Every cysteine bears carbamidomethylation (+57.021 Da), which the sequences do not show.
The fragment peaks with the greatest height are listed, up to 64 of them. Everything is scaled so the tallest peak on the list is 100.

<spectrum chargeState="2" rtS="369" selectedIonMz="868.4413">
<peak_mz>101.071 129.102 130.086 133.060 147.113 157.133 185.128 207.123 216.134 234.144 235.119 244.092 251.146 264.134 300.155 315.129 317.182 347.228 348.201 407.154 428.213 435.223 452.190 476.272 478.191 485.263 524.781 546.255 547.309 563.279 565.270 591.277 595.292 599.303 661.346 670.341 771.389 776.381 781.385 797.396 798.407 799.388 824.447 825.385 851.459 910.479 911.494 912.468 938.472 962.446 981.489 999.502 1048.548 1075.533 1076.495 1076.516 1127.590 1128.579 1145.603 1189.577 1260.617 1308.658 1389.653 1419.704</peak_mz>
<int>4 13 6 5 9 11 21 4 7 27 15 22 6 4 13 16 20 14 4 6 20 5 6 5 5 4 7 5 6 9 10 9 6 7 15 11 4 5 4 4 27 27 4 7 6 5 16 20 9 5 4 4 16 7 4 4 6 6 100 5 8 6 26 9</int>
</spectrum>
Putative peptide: LADQYPHLHNAELSK, probability 99%
Matched intensity: 80% | Bonds covered: 13 of 14 | Residues whose order the peaks leave open: L1-A2
Peak annotations:
101.071	imm(Q)
129.102	y1-H2O
130.086	y1-NH3
147.113	y1
157.133	a2
185.128	b2
207.123	internal PH-CO
216.134	y2-H2O
234.144	y2
235.119	internal PH
244.092	internal DQ
300.155	b3
315.129	internal ADQ
347.228	y3
348.201	internal PHL
407.154	internal DQY
428.213	b4
452.190	internal HNAE
476.272	y4
478.191	internal ADQY
485.263	internal PHLH
524.781	y9²⁺
547.309	y5
563.279	a5
591.277	b5
595.292	b10²⁺
599.303	internal PHLHN
661.346	y6
670.341	internal PHLHNA
776.381	y13²⁺
781.385	y7-NH3
797.396	a7
798.407	y7
825.385	b7
910.479	a8
911.494	y8
938.472	b8
1048.548	y9
1075.533	b9
1127.590	y10-H2O
1128.579	y10-NH3
1145.603	y10
1189.577	b10
1260.617	b11
1308.658	y11
1389.653	b12
1419.704	y12-NH3

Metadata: Cell line proteomes, likely fractionated for deep coverage and in part stable isotope labelled; LC-MS/MS on Orbitrap Fusion Lumos; reprocessed with MaxQuant. The protease used was trypsin. MS/MS acquired on Orbitrap Fusion Lumos.